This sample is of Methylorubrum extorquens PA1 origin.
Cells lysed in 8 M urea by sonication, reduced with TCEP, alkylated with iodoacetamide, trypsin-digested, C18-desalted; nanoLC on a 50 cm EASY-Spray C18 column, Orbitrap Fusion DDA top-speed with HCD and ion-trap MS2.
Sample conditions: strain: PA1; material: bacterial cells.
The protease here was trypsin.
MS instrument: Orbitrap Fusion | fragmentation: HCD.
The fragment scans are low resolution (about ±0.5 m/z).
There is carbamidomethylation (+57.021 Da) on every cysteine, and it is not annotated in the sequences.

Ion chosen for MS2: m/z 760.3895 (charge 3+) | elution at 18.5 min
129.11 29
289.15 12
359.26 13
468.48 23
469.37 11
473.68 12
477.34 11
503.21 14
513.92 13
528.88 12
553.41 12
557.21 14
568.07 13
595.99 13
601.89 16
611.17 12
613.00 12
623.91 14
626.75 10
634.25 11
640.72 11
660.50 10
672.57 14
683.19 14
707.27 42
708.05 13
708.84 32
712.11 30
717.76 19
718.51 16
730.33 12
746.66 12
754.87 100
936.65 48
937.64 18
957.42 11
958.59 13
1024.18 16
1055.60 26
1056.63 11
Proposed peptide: not identified
Neutral mass: 2278.147 Da